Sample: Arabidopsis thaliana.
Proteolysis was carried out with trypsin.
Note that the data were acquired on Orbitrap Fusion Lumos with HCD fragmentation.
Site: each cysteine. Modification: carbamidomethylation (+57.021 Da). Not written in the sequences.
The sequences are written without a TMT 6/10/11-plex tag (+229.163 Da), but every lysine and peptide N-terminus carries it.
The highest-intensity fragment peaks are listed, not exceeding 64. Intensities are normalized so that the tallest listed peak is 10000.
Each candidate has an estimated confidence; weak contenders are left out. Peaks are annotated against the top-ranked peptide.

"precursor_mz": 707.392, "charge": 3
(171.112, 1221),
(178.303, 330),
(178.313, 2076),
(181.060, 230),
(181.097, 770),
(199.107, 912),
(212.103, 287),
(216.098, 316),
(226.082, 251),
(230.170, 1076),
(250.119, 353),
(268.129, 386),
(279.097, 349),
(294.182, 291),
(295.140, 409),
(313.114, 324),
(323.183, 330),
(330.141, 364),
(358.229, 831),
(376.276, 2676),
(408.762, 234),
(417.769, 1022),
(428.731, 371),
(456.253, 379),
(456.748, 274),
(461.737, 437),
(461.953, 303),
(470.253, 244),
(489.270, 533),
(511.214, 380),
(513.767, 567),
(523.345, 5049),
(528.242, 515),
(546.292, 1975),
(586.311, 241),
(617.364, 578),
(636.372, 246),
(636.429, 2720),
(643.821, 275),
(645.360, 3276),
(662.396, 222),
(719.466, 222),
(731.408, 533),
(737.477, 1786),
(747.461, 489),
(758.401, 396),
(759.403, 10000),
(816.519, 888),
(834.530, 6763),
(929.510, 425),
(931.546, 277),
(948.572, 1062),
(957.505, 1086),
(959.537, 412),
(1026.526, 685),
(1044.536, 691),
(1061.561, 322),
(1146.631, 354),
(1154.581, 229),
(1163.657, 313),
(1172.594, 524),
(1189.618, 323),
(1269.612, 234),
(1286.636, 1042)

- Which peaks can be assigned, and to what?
  759.403: b5, 834.530: y5, 523.345: y2, 645.360: b4, 636.429: y3, 376.276: y1, 546.292: b3, 737.477: y4, 171.112: internal-PT-28, 957.505: b7, 230.170: cleaved tag, 948.572: y6, 1286.636: b10, 417.769: y5^2, 199.107: internal-PT, 816.519: y5-18, 358.229: b1, 181.097: internal-PT-18, 1044.536: b8, 1026.526: b8-18, 617.364: a4, 489.270: b2, 731.408: a5, 1172.594: b9, 528.242: internal-PTSQN, 929.510: a7, 330.141: internal-SQN, 1146.631: y8-17, 216.098: internal-SQ, 1163.657: y8, 212.103: internal-NP, 931.546: y6-17, 1269.612: b10-17, 408.762: y5-18^2, 1154.581: b9-18, 719.466: y4-18

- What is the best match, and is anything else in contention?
  QMGVNPTSQNPTLFK (99%)

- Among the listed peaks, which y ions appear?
  y1, y2, y3, y4, y5, y6 and y8.

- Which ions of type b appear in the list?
  b1, b2, b3, b4, b5, b7, b8, b9 and b10.

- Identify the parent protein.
  AP-4 complex subunit epsilon (At1g31730, Q8L7A9), residues 920 to 934 (shared; other genes: 2).